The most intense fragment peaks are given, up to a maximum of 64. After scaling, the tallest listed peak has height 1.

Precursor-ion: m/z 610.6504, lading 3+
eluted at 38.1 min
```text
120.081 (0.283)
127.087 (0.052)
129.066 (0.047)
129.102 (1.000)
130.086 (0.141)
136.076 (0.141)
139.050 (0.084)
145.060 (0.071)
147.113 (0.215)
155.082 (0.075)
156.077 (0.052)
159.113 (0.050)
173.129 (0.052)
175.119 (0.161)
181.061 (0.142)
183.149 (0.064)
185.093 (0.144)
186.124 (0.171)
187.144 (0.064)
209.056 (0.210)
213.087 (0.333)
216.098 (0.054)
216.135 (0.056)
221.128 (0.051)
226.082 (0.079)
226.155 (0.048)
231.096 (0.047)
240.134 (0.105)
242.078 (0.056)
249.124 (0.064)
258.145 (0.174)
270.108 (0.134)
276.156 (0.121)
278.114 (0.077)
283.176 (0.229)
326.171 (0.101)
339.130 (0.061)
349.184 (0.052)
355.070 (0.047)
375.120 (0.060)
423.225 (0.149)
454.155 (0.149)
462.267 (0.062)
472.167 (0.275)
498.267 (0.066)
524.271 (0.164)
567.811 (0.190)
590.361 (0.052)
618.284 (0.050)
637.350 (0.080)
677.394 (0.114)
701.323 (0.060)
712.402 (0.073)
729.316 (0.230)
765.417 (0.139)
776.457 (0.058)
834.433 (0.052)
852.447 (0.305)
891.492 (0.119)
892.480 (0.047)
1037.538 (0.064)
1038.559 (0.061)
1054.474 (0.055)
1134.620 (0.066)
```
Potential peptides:
1) EREEGQPLDVSKISSR (fairly high)
Modified residues: none | Molecular formula: C75H128N24O29 | Mass error: +0.8 ppm | Bonds covered: 8 of 15 | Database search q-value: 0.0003 | Neutral mass: 1828.929 Da
Assigned peaks: y1 175.119; y3 349.184; y4 462.267; y5 590.361; y6 677.394; y7 776.457; y8 891.492; b6 729.316; b9 1054.474; a6 701.323

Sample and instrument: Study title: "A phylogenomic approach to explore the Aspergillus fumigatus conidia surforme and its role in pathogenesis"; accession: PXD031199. Experimental condition: material: conidial surface peptides (trypsin shaving); medium: potato dextrose agar. Proteins were subjected to digestion with trypsin. Recorded on Q Exactive HF.